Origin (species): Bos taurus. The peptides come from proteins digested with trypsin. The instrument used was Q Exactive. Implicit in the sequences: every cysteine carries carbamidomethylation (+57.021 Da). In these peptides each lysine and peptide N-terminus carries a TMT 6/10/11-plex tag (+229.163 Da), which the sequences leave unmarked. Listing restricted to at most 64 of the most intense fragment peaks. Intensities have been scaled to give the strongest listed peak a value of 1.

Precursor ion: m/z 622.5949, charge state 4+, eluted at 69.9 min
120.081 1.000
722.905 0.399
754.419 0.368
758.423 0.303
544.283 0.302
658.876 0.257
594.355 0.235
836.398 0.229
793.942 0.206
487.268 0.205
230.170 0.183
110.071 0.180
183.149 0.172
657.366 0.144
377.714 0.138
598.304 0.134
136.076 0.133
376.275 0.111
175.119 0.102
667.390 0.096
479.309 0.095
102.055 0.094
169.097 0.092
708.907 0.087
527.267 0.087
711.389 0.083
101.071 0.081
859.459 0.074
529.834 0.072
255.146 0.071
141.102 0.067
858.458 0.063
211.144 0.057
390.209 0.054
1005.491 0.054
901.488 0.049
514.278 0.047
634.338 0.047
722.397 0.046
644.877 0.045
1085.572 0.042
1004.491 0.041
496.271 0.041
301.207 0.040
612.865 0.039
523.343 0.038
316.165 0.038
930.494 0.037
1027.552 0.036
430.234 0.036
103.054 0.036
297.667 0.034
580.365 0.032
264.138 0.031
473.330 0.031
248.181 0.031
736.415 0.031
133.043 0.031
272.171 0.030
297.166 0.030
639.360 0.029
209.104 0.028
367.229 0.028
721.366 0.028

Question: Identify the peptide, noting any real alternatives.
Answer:
* KQLETEEQAAFPLGGASPR (confidence 0.99)

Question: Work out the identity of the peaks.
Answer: {"101.071": "immonium Q", "102.055": "immonium E", "120.081": "immonium F", "175.119": "y1", "183.149": "internal PL-CO", "211.144": "internal PL", "230.170": "tag ion", "255.146": "y2-NH3", "272.171": "y2", "316.165": "internal AFP", "377.714": "y8^2", "479.309": "b4^2", "529.834": "b5^2", "544.283": "y6", "594.355": "b6^2", "639.360": "y7-H2O", "657.366": "y7", "658.876": "b7^2", "722.905": "b8^2", "736.415": "y8-H2O", "754.419": "y8", "758.423": "b9^2", "793.942": "b10^2", "901.488": "y9"}
Probably co-isolated: AADFSDPAFLAHTNR [z=3] - y3 390.209, b3 487.268, y4 527.267, y5 598.304, b4 634.338, y6 711.389, b5 721.366, b6 836.398, y7 858.458, b8 1004.491